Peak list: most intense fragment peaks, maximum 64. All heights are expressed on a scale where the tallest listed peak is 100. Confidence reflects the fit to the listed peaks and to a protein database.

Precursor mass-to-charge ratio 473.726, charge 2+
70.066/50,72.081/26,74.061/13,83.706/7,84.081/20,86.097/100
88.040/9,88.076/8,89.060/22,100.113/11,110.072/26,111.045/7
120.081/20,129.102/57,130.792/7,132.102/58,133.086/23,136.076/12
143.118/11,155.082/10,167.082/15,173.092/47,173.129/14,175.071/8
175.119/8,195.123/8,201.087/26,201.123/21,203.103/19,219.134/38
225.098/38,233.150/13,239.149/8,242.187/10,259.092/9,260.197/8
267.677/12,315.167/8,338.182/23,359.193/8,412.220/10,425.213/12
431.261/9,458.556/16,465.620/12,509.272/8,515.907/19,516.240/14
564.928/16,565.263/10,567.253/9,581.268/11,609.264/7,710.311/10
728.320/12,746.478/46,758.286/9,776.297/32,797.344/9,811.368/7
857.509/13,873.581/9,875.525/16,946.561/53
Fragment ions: [(86.10, "imm. L/I"), (110.07, "imm. H"), (132.10, "y_1"), (201.12, "y_2-H2O"), (219.13, "y_2"), (225.10, "b_2"), (338.18, "b_3"), (425.21, "b_4"), (581.27, "b_6-H2O"), (710.31, "b_7-H2O"), (728.32, "b_7"), (797.34, "b_8-H2O")]
Hits: {"SHISSSESI": "90%", "HSLSSSESL": "10%"}
Mods: none; Formula: C38H63N11O17; Cleavages seen: 5 of 8; Protein: Dual E2 ubiquitin-conjugating enzyme/E3 ubiquitin-protein ligase BIRC6 (BIRC6, Q9NR09); Neutral mass: 945.437 Da; Residues the ladder does not order: S1-H2, S5-E7

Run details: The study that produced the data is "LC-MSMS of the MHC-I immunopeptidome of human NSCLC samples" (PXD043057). This one is from Homo sapiens. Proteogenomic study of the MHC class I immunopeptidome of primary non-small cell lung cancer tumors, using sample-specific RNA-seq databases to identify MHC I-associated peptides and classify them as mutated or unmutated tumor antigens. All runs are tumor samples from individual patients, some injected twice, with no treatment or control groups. Sample conditions: material: lung tumor tissue; clinical group: non-small cell lung carcinoma; extract: MHC class I immunoprecipitation (W6/32), eluted peptides. Digestion enzyme: none used. MS used: orbitrap.